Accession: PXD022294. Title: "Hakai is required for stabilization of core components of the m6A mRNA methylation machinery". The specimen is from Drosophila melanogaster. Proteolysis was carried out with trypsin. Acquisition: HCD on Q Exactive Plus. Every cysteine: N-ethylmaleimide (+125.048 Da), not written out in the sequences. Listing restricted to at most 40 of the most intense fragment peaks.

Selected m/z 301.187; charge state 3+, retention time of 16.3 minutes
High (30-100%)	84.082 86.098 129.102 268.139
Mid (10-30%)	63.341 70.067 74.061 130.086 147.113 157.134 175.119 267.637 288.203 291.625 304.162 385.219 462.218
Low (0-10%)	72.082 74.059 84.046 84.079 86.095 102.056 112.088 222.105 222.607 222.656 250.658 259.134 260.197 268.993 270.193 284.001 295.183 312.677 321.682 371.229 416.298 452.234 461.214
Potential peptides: {"RLDKEIK": "95%"}
Elemental formula: C39H72N12O12
Monoisotopic mass: 900.5393 Da
Bonds covered: 4 of 6
Precursor neutral mass: 900.539 Da
Order not fixed by the main ion series: R1-L2, K4-E5
Peak assignments:
m/z 74.059: y1^2
m/z 84.046: imm. E-18
m/z 84.082: imm. K-17
m/z 86.098: imm. L/I
m/z 102.056: imm. E
m/z 112.088: imm. R-17
m/z 129.102: y1-18
m/z 130.086: y1-17
m/z 147.113: y1
m/z 250.658: y4-17^2
m/z 260.197: y2
m/z 270.193: b2
m/z 295.183: precursor-18^3
m/z 312.677: b5-18^2
m/z 321.682: b5^2
m/z 371.229: y3-18
m/z 385.219: b3